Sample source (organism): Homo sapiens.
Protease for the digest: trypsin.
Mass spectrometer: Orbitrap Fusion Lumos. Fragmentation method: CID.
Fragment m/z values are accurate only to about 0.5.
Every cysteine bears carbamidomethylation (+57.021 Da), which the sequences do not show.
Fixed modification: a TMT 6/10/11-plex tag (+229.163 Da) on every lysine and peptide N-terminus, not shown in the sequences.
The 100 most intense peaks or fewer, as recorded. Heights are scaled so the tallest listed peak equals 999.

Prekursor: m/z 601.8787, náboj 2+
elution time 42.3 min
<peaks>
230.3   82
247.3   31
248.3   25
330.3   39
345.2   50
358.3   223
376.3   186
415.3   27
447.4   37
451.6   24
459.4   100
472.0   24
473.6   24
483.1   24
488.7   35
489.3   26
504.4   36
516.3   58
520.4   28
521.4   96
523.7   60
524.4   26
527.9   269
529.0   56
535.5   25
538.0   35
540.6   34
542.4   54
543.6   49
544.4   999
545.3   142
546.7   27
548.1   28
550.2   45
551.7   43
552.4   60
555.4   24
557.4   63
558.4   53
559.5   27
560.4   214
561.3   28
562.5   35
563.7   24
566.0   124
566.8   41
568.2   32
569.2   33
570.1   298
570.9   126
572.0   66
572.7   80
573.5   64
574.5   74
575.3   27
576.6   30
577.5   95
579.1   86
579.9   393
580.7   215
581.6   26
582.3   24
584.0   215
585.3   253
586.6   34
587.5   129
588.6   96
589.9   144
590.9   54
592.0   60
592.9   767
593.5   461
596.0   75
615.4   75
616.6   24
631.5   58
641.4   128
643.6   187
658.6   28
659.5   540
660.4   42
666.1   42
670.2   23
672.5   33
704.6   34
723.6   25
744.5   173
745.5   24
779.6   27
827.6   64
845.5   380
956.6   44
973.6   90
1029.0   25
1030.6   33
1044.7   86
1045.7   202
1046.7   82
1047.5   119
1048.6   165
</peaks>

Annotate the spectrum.
376.3 y1 +K, 447.4 y2 +A, 544.4 y3 +P, 643.6 y4 +V, 744.5 y5 +T, 845.5 y6 +T, 358.3 b1 +Q, 459.4 b2 +T, 560.4 b3 +T, 659.5 b4 +V, 542.4 b3-H2O, 641.4 b4-H2O, 330.3 a1, 631.5 a4, 592.9 parent-H2O^2, 545.3 y3 M+1, 561.3 b3 M+1, 660.4 b4 M+1, 745.5 y5 M+1

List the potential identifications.
1. QTTVPAK: confident

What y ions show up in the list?
y1, y2, y3, y4, y5 and y6.

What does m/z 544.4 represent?
It is y3 at m/z 544.4: the last 3 residues (PAK), charge 1+.

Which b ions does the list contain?
b1, b2, b3 and b4.